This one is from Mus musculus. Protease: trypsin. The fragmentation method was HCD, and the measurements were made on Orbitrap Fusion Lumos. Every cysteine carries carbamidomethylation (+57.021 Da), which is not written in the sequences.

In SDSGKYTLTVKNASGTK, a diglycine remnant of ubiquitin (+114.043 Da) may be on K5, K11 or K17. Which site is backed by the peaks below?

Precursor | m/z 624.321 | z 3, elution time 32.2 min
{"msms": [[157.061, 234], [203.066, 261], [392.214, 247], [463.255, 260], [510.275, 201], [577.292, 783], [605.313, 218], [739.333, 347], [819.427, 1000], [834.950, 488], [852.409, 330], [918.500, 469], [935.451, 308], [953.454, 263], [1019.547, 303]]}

The modification lies on K11, hence SDSGKYTLTVK(+114.04)NASGTK. The signal assigned to b(7) at 739.333, y(7) at 819.427 and y(8) at 918.500 is compatible with K11 and not with K5. Fits K11, not K17: y(4) at 392.214 and y(5) at 463.255.

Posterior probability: 0.99
Annotation: b(2) 203.066; y(4) 392.214; y(5) 463.255; y(9)++ 510.275; y(6) 577.292; b(7) 739.333; y(7) 819.427; y(15)++ 834.950; b(8) 852.409; y(8) 918.500; b(9)-H2O 935.451; b(9) 953.454; y(9) 1019.547